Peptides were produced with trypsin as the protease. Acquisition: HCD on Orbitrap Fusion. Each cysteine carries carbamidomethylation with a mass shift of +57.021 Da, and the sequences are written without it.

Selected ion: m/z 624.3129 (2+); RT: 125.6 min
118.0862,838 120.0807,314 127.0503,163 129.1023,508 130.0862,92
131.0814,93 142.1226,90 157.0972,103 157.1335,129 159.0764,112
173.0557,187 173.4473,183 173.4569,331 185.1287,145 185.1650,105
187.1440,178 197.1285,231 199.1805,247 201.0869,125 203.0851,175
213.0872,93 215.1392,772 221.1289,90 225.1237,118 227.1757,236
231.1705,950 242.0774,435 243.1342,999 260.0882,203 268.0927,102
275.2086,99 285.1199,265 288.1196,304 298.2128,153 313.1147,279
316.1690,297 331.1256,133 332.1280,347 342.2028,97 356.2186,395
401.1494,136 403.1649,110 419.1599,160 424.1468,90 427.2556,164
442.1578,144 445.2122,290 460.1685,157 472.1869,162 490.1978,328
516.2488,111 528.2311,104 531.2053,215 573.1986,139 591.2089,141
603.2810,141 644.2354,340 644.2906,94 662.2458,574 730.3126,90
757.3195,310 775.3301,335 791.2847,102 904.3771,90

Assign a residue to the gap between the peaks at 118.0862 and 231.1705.
It works out to 113.0843, which fits leucine or isoleucine (L/I) (residue mass 113.0841).

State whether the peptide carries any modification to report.
The answer is no.

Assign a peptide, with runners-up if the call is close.
1. GDSAEMAIIELV: 0.99

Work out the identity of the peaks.
231.1705 y_2 | 118.0862 y_1 | 662.2458 b_7 | 242.0774 b_3-18 | 356.2186 IIE internal | 332.1280 AEM internal | 644.2354 b_7-18 | 775.3301 b_8 | 757.3195 b_8-18 | 288.1196 SAE internal | 316.1690 MAI internal | 445.2122 EMAI internal | 313.1147 b_4-18 | 260.0882 b_3 | 173.0557 b_2 | 427.2556 AIIE internal | 419.1599 SAEM internal | 460.1685 b_5 | 298.2128 AII internal | 442.1578 b_5-18 | 591.2089 b_6 | 573.1986 b_6-18 | 331.1256 b_4 | 403.1649 AEMA internal | 342.2028 y_3-18

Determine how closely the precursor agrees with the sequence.
The mass error is -0.2 ppm, as the calculated m/z is 624.3130.

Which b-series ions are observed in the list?
b2, b3, b4, b5, b6, b7 and b8.